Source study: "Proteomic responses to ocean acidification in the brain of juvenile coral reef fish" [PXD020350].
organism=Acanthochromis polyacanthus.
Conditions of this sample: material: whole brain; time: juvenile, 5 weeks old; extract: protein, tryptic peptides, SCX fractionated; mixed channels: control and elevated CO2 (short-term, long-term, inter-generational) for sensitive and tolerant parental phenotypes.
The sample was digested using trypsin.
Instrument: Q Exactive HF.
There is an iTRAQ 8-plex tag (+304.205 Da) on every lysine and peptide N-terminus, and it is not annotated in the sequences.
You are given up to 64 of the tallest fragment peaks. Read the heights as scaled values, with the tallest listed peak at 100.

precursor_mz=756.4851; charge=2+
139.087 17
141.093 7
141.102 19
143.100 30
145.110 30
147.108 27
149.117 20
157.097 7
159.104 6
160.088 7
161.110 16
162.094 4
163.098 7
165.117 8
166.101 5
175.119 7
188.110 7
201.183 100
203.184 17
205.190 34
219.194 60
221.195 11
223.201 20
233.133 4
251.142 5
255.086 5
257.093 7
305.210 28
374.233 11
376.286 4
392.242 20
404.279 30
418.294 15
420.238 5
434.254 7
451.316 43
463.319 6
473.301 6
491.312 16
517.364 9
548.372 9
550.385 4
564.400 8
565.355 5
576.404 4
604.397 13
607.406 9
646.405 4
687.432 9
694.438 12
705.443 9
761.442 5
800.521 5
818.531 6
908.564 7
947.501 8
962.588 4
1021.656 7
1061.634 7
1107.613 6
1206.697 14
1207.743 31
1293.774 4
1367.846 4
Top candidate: SVLTISGVK
Conf.: 99%
Mods: only the fixed ones
Precursor error: +0.8 ppm
Matched intensity: 24%
Cleavages seen: 8 of 8
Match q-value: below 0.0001
Measured neutral mass: 1510.956 Da
Residues whose order the peaks leave open: none
Peak labels:
  451.316 y1
  305.210 tag ion
  392.242 b1
  491.312 b2
  604.397 b3
  694.438 y4
  705.443 b4
  687.432 b4-H2O
  607.406 y3
  908.564 y6
  1061.634 b8
  1021.656 y7
  818.531 b5
  463.319 a2
  473.301 b2-H2O
  800.521 b5-H2O
  962.588 b7
  550.385 y2
  576.404 a3